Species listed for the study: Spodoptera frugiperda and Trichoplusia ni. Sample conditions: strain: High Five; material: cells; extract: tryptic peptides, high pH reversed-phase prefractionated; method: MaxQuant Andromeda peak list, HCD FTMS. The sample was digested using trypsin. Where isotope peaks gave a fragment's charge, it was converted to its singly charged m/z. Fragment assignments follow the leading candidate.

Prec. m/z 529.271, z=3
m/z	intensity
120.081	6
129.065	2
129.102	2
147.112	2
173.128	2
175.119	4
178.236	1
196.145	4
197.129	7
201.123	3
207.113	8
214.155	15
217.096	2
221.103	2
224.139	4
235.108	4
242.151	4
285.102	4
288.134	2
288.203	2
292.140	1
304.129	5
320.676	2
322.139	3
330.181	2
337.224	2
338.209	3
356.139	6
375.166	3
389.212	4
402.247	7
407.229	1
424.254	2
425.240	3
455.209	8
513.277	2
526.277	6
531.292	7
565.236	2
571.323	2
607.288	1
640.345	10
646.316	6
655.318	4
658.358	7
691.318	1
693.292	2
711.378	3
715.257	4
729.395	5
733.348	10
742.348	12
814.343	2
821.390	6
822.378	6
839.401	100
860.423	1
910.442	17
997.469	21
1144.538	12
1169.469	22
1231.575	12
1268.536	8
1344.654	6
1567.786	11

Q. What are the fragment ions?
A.
147.112  y1+ +K
389.212  y3+ +NQ
526.277  y4+ +H
655.318  y5+ +E
742.348  y6+ +S
839.401  y7+ +P
910.442  y8+ +A
997.469  y9+ +S
1144.538  y10+ +F
1231.575  y11+ +S
1344.654  y12+ +L
242.151  b2+ +QI
129.102  y1-H2O+
821.390  y7-H2O+
822.378  y7-NH3+
607.288  y11-H2O++
224.139  b2-H2O+
337.224  b3-H2O+
338.209  b3-NH3+
424.254  b4-H2O+
425.240  b4-NH3+
571.323  b5-H2O+
658.358  b6-H2O+
729.395  b7-H2O+
214.155  a2+
173.128  int(LS-CO)
201.123  int(LS)
207.113  int(SF-CO)
217.096  int(SF-H2O)
235.108  int(SF)
304.129  int(SFS-H2O)
322.139  int(SFS)
565.236  int(PSEHN)
693.292  int(PSEHNQ)
120.081  imm F

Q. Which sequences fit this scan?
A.
- QILSFSAPSEHNQK: firm

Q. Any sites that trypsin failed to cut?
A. Count: 0.

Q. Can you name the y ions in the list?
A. y1, y3, y4, y5, y6, y7, y8, y9, y10, y11 and y12.

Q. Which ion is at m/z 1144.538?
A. For m/z 1144.538, the assignment is y10+: the last 10 residues (FSAPSEHNQK), charge 1+.